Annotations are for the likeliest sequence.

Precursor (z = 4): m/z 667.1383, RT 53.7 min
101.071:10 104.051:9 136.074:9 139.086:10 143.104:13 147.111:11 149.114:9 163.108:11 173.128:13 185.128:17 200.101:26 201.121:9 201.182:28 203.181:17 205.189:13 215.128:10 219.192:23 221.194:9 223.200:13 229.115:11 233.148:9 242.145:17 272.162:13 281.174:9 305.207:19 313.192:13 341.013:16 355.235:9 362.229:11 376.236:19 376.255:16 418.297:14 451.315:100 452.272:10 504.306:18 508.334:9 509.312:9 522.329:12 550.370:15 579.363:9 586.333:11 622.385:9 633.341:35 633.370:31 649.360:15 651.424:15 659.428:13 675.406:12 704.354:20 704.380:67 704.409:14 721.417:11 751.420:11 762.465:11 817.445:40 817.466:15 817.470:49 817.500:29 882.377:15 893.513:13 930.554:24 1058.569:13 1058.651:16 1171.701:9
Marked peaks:
- Imm-Q, 101.071
- Imm-M, 104.051
- int. ALS, 272.162
- int. LLQ, 355.235
- b1, 376.255
- y1, 451.315
- b2, 504.306
- b3, 633.341
- y3, 651.424
- b4, 704.380
- y4-H2O, 762.465
- b5, 817.470
- y5-H2O, 893.513
- b6, 930.554
- b8, 1171.701
Proposed peptides:
- (+304.21)-AQEALLQLAQALSLMETVK(+304.21) | 0.99
PTMs: an iTRAQ 8-plex tag on the N-terminus and an iTRAQ 8-plex tag on K19
Chemical formula: C104[13C]14H205N29[15N]2O35S
Calculated monoisotopic mass: 2664.5345 Da
Matched intensity: 36%
Bond coverage: 9 of 18
Protein: Perilipin (PLIN3, A0ABI8AS21)
Location: 275-293
Protein's organism: Felis catus
Precursor neutral mass: 2664.524 Da
Residues whose order the peaks leave open: Q7-L8, A9-E16, T17-V18

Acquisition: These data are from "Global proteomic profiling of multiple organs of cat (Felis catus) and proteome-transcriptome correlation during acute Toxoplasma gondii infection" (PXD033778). The sample is from Felis catus. Sample conditions: time: 7 days post-infection. The enzyme used for digestion was trypsin. Data acquired on TripleTOF 5600.